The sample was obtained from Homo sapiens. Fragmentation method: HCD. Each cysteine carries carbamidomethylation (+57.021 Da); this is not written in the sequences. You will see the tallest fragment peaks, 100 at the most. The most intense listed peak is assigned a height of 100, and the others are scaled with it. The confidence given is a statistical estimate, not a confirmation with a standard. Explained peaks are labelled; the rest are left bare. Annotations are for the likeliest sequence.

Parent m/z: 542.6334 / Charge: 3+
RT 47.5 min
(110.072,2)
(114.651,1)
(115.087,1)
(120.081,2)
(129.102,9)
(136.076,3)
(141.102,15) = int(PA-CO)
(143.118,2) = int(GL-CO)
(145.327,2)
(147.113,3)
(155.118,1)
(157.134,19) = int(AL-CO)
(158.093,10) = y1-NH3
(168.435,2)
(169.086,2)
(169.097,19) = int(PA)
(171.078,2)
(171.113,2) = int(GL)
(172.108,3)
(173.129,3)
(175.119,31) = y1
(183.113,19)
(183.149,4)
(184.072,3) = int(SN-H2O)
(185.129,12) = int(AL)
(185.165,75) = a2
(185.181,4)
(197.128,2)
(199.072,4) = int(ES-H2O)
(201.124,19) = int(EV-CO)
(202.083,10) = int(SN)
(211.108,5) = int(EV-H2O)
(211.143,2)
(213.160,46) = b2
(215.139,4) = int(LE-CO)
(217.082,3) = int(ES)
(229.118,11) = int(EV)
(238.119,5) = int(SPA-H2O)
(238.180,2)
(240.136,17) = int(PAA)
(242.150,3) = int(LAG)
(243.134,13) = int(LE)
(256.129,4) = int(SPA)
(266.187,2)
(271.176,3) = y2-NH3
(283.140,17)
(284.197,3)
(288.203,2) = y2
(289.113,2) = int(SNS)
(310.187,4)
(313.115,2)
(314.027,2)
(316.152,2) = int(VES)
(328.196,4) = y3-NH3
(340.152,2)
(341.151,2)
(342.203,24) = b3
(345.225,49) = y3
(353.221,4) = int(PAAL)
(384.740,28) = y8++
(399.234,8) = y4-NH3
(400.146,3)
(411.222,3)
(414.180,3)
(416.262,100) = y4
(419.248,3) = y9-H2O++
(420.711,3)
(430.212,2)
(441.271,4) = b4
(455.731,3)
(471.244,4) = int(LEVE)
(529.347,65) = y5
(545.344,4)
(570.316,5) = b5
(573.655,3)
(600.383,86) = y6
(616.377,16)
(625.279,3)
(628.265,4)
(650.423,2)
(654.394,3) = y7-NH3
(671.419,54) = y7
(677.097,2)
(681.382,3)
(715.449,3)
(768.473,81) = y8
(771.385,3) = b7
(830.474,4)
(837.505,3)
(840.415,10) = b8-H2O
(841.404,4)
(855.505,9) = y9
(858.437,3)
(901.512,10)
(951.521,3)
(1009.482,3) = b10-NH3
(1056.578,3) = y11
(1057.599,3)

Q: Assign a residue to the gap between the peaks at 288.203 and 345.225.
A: The gap is 57.022, which matches glycine (G), residue mass 57.021.

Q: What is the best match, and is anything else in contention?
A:
1. VLEVESNSPAALAGLR | very strong, 99%